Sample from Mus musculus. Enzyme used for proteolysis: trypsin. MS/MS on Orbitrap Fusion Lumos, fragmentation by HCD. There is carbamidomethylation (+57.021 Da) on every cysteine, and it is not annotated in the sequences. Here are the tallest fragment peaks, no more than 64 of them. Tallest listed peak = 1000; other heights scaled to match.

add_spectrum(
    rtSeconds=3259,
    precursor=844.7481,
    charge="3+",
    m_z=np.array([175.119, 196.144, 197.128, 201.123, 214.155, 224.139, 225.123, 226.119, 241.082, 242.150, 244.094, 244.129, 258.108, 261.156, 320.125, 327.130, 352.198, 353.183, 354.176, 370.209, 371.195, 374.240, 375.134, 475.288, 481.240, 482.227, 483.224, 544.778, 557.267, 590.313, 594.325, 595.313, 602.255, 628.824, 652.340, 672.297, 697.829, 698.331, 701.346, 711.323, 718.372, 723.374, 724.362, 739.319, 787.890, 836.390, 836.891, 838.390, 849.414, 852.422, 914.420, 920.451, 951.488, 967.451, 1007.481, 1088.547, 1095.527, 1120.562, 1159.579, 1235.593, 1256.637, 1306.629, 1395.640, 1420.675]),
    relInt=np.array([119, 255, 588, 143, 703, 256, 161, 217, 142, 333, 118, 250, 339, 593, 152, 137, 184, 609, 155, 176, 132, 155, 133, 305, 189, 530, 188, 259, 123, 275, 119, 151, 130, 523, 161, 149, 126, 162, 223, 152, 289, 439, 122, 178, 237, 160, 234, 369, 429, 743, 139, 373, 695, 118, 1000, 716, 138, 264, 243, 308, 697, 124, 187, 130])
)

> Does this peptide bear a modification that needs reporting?
Nope.

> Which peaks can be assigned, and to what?
201.12 int. IS, 214.16 a2, 224.14 b2-H2O, 225.12 b2-NH3, 242.15 b2, 244.09 int. QD, 244.13 y2-NH3, 258.11 int. QE, 261.16 y2, 352.20 b3-H2O, 353.18 b3-NH3, 370.21 b3, 371.20 int. LQE, 374.24 y3, 375.13 int. MQD, 475.29 y4, 481.24 b4-H2O, 482.23 b4-NH3, 590.31 y5, 594.33 b5-H2O, 595.31 b5-NH3, 697.83 b12-H2O++, 698.33 b12-H2O++ iso1, 701.35 y6-NH3, 718.37 y6, 723.37 b6-H2O, 838.39 b7-H2O, 849.41 y7, 920.45 y8, 1007.48 y9, 1095.53 b9-NH3, 1120.56 y10, 1235.59 y11, 1306.63 y12, 1395.64 b12-NH3, 1420.68 y13

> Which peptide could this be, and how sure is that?
QLQELEDKQNADISAMQDTINK (99%)

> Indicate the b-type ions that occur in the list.
b2 and b3.

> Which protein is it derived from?
Neurofilament light polypeptide (Nefl, P08551), residues 333 to 354.